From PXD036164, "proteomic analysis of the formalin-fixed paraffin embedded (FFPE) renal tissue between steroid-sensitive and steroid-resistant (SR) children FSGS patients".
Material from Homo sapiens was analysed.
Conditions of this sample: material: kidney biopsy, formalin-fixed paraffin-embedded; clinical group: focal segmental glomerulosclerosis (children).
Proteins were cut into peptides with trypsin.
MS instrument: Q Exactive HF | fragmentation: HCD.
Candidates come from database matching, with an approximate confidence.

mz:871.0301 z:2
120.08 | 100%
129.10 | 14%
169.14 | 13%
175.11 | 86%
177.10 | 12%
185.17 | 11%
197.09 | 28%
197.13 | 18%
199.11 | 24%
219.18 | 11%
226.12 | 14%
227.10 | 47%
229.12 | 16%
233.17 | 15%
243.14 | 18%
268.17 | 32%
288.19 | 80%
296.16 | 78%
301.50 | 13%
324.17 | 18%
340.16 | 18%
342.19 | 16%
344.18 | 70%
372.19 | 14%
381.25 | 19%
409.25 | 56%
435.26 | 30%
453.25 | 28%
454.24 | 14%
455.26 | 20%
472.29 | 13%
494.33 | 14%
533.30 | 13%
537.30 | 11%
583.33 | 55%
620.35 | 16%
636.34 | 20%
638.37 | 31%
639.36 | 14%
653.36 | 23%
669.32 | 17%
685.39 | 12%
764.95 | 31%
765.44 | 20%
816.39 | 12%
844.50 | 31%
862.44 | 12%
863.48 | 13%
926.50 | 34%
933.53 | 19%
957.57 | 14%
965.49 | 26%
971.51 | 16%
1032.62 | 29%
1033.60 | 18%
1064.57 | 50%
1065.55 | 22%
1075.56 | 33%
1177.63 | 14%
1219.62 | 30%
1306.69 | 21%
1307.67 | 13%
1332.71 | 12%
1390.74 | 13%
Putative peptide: IVPTIM[+15.9949]LLPLTWLSK, probability 0.30 / IVP[+15.9949]TIMLLPLTWLSK, probability 0.10
These differ only in where the modification sits.
Precursor neutral mass: 1740.046 Da
Matched peaks, assuming the first:
533.30: y(4)
844.50: y(7)
957.57: y(8)
764.95: y(13)(2+)
129.10: y(1)-H2O
653.36: b(6)-H2O
185.17: a(2)